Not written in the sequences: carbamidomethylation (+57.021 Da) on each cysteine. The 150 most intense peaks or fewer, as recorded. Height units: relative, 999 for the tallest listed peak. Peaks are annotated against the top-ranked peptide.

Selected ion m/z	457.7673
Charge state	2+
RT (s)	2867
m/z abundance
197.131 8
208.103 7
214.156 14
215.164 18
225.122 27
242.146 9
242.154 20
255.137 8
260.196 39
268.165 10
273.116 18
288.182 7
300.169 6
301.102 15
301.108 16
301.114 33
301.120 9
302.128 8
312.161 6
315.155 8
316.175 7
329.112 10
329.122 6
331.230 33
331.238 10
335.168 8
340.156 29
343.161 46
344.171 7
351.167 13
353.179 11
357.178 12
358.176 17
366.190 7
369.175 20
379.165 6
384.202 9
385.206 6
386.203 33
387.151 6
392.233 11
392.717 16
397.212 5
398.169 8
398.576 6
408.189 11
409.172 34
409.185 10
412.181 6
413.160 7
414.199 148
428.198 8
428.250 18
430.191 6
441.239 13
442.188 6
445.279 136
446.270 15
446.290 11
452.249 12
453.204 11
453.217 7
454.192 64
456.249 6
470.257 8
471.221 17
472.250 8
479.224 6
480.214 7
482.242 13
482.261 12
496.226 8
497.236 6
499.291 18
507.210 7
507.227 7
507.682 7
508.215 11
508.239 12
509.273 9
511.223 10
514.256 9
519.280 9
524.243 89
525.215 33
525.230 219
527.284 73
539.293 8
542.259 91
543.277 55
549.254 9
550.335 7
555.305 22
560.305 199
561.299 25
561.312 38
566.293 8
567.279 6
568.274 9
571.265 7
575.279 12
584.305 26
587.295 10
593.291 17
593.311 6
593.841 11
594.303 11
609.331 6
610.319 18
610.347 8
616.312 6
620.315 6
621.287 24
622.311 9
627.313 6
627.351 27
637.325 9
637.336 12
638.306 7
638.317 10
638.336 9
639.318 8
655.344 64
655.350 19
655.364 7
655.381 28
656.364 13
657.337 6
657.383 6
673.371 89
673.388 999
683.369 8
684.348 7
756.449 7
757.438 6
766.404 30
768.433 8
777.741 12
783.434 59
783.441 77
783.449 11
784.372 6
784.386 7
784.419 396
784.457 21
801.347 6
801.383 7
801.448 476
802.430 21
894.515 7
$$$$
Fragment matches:
ion	m/z
y2+	260.196
y3+	331.230
y4+	445.279
y5+	560.305
y6+	673.388
y7+	801.448
b2+	242.154
b4+	470.257
b5+	584.305
b6+	655.344
b7+	768.433
y4-NH3+	428.250
y5-NH3+	543.277
y6-H2O+	655.381
y6-NH3+	656.364
y7-H2O+	783.434
y7-NH3+	784.419
y7-NH3++	392.717
b2-NH3+	225.122
b4-H2O+	452.249
b5-H2O+	566.293
b5-NH3+	567.279
b6-H2O+	637.336
b6-NH3+	638.317
a2+	214.156
a6+	627.351
int. DNA	301.114
int. LDN	343.161
int. QLD	357.178
int. LDNA	414.199
int. QLDN	471.221
y5+ isotope	561.312
b6-H2O+ isotope	638.336
b6-NH3+ isotope	639.318
Likeliest peptide: IQLDNAIK - 99%
Modifications: none; Molecular formula: C40H71N11O13; Monoisotopic mass: 913.5233 Da; Precursor error: -3.5 ppm; Explained intensity: 62%; Neutral mass: 913.520 Da

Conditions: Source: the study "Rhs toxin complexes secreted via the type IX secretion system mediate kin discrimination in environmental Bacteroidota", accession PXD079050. Sample: Chryseobacterium nematophagum. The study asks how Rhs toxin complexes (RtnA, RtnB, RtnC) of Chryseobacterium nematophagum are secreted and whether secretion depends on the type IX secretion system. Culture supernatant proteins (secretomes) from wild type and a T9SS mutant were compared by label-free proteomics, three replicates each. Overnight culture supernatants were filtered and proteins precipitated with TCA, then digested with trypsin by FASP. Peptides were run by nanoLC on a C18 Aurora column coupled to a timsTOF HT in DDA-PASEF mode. Recorded for this sample: material: culture supernatant (secreted proteins); genotype: wild type; time: overnight culture; extract: TCA precipitation. enzyme=trypsin. The mass spectrometer was timsTOF HT.